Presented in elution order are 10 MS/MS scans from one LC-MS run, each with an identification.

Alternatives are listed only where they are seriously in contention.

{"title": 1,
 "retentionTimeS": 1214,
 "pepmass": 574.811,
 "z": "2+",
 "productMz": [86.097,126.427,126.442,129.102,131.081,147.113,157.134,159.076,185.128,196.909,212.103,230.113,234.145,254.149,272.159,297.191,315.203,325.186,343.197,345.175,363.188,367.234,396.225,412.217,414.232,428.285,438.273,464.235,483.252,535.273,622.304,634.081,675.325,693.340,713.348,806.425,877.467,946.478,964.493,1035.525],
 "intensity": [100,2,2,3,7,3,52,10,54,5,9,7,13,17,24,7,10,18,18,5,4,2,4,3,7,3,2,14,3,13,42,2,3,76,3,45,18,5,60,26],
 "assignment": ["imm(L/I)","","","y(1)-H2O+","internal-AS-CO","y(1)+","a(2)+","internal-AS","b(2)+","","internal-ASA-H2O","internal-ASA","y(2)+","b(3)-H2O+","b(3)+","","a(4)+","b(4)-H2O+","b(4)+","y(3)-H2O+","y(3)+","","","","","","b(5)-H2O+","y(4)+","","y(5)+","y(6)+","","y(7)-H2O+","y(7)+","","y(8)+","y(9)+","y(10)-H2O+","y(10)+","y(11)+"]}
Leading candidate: IASALASATESK - 99%
Explained intensity: 94%; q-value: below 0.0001; Protein: Haloacid dehalogenase (SMACR_03106, A0A8S8ZY02); Species: Sordaria macrospora; Residues the ladder does not order: none

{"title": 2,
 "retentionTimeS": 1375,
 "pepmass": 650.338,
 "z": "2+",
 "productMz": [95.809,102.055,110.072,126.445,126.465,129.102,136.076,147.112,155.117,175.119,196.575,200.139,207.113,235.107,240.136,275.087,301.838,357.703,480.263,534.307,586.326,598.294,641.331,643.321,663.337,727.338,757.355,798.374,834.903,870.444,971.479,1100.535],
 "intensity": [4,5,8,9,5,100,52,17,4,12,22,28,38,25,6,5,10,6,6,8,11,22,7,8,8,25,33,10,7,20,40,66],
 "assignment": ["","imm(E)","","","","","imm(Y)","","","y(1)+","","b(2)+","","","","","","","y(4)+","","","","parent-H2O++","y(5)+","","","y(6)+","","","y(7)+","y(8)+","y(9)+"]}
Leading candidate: AKETINYFASR - 99%
Explained intensity: 44%; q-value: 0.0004; Protein: Exocyst complex component EXO84 (SMACR_04757, A0A8S9A5E9); Species: Sordaria macrospora; Residues the ladder does not order: A1-K2, F8-S10

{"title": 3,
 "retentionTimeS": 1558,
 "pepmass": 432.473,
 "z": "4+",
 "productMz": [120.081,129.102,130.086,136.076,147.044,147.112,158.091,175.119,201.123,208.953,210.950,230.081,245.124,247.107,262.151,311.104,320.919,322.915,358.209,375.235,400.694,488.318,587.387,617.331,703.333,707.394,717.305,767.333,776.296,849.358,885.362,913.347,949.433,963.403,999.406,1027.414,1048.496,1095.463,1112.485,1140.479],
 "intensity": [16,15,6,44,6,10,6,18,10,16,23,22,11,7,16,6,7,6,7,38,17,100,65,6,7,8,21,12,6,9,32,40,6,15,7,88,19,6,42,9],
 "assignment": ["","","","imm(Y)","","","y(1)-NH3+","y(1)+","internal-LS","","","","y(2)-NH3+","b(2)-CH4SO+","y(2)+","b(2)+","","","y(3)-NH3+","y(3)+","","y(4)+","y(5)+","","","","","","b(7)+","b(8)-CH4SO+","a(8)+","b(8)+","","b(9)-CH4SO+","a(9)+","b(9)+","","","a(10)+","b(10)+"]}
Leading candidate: YM[+15.9949]AEHGAHNIVLLSR - 99%
Explained intensity: 72%; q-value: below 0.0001; Residues the ladder does not order: Y1-M2, A3-A7

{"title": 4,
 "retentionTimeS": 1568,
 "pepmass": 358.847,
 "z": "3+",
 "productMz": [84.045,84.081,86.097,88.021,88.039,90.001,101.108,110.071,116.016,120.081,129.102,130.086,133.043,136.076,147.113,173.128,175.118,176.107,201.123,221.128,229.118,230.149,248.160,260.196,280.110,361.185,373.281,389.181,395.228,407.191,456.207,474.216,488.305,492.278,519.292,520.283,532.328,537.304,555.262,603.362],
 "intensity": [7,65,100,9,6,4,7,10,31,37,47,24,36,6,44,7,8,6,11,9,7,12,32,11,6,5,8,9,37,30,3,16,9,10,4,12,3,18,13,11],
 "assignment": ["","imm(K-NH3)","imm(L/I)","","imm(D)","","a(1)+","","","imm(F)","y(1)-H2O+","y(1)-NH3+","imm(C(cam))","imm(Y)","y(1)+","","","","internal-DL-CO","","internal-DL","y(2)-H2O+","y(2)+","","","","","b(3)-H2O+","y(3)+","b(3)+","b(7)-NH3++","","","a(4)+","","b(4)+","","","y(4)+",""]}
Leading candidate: KYDLC[+57.0215]FTK - 99%
Explained intensity: 75%; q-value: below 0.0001; Protein: RTT106 protein (rtt106, A0A8S9A1S6); Species: Sordaria macrospora; Residues the ladder does not order: K1-D3

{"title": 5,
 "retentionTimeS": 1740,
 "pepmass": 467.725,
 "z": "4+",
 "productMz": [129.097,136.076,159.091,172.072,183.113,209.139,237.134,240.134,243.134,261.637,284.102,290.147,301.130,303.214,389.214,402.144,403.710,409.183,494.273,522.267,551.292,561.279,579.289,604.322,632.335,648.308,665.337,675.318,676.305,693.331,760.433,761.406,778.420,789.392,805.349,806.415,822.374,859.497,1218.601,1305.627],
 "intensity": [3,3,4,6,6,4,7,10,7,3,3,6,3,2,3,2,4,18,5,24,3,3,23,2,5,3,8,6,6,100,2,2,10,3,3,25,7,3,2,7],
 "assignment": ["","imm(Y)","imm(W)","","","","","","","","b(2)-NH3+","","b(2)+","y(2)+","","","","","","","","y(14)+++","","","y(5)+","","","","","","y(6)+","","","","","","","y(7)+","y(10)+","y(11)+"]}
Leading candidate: WNYVSDEDVKDVDRK - 90%
Explained intensity: 11%; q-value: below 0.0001; Protein: alpha-glucosidase (SMACR_04391, A0A8S8ZR79); Species: Sordaria macrospora; Residues the ladder does not order: Y3-V4, D6-D8, D11-D13, R14-K15

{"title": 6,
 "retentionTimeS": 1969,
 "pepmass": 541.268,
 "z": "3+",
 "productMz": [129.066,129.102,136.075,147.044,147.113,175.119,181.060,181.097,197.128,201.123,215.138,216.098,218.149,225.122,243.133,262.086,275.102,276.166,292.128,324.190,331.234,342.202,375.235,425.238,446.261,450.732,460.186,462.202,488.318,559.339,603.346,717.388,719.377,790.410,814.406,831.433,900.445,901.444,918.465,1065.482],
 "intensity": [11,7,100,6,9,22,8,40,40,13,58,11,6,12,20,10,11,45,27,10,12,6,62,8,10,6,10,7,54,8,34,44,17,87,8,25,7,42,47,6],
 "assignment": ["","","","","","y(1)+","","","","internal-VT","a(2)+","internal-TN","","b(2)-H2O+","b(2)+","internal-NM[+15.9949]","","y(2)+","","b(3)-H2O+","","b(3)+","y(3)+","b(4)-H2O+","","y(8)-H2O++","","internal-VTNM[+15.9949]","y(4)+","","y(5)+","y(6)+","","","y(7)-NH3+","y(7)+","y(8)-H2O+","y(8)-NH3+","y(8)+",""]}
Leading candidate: EIVTNM[+15.9949]SNNDLVTR - 99%
Explained intensity: 57%; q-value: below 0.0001; Protein: Pyrroloquinoline quinone-dependent pyranose dehydrogenase beta-propeller domain-containing protein (SMACR_09305, A0A8S8ZWW0); Species: Sordaria macrospora; Residues the ladder does not order: E1-I2, T4-M6
Probably mixed in: YQAC[+57.0215]IDLAK (2+), giving y(1)+ (147.113), y(2)+ (218.149), b(2)+ (292.128), y(3)+ (331.234), y(4)+ (446.261), y(6)+ (719.377), y(7)+ (790.410)

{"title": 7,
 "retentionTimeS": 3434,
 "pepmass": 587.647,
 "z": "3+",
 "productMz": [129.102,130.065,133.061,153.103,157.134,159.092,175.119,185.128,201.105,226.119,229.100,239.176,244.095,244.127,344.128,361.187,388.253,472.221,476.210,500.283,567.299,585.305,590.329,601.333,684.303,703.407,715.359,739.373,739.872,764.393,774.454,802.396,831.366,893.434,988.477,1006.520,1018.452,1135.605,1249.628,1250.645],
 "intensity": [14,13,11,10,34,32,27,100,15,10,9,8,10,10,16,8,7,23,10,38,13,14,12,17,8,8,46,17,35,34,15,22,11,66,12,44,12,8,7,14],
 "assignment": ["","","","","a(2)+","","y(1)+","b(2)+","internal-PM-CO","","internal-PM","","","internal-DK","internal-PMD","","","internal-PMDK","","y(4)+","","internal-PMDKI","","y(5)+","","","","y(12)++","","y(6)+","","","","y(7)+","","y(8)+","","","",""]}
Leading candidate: IAVPMDKIEYTPLDR - 99%
Explained intensity: 57%; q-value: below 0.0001; Protein: Cytochrome P450 55A2 (SMACR_06378, A0A8S8ZM84); Species: Sordaria macrospora; Residues the ladder does not order: I1-A2, P4-K7, P12-D14
Probably mixed in: NKVTFIAWSPDDAGIK (3+), giving y(4)+ (388.253), b(5)+ (590.329), y(7)+ (715.359), b(7)+ (774.454), y(8)+ (802.396), y(9)+ (988.477)

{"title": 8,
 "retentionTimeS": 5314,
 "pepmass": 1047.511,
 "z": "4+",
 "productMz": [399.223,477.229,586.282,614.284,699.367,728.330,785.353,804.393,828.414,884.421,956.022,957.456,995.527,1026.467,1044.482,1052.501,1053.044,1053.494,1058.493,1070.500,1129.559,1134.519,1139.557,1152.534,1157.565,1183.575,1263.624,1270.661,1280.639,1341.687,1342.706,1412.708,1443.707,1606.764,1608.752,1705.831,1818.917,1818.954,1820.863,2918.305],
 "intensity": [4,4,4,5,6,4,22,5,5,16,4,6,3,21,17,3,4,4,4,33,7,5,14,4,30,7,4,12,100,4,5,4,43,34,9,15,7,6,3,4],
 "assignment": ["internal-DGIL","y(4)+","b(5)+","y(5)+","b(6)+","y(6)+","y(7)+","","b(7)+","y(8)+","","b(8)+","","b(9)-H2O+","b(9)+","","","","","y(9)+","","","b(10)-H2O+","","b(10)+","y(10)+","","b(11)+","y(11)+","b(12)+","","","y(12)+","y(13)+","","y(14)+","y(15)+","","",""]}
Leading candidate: VNKEDLEESIIAANNDDNVDGILVYYPIWVGNHSQDK - 99%
Explained intensity: 84%; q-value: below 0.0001; Protein: Methylenetetrahydrofolate dehydrogenase [NAD(+)] (SMACR_00239, A0A8S9A912); Species: Sordaria macrospora; Residues the ladder does not order: V1-D5, A13-I22, S34-K37

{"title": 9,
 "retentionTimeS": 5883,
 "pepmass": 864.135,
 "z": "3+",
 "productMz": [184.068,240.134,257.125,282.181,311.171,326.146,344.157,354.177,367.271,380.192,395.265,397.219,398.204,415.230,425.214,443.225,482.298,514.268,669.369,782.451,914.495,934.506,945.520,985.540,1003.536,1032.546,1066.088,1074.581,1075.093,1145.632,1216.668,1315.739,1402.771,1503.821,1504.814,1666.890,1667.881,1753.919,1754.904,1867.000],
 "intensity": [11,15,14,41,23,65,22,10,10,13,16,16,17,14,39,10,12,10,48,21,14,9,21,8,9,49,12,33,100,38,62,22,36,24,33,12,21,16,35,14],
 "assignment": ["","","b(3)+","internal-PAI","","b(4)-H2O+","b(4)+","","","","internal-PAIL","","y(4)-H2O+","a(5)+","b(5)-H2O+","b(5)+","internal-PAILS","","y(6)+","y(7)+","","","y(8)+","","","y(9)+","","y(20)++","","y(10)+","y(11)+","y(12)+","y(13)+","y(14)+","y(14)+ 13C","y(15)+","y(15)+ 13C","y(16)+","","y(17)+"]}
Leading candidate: AANSVPAILSYTSVALSYLPRPDGK - 99%
Explained intensity: 71%; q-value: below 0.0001; Protein: Carboxylic ester hydrolase (SMACR_05717, A0A8S8ZU46); Species: Sordaria macrospora; Residues the ladder does not order: A1-N3, P6-I8, P20-K25

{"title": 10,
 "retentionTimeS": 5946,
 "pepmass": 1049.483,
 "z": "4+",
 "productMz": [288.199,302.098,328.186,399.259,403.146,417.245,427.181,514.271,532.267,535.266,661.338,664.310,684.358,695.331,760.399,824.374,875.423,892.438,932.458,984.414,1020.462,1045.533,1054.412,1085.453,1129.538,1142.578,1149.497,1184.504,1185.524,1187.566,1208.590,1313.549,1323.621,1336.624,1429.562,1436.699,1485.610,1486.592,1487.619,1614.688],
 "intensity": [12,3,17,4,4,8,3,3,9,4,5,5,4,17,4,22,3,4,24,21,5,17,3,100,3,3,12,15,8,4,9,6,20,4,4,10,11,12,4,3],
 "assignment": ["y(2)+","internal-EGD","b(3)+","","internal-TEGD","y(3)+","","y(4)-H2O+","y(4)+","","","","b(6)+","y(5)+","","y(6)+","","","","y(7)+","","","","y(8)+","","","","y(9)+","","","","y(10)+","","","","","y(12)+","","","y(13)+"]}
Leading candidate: VLDVQEFGGYIVHNGFIEYGELTEGDEVTC[+57.0215]EYDELR - 90%
Explained intensity: 59%; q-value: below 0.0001; Protein: Alanine--tRNA ligase (ALA1, A0A8S8ZG11); Species: Sordaria macrospora; Residues the ladder does not order: V1-D3, V4-E6, F7-T23, G25-D26, L35-R36

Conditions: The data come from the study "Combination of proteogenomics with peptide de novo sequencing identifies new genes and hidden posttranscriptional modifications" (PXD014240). Organism(s): Sordaria macrospora. Experimental condition: strain: R19027 (wild type); genotype: wild type; genome: PRJNA391581; material: mycelium; time: 7 days; medium: BMM liquid medium; method: trypsin digestion, pH 8. Proteolysis was carried out with trypsin.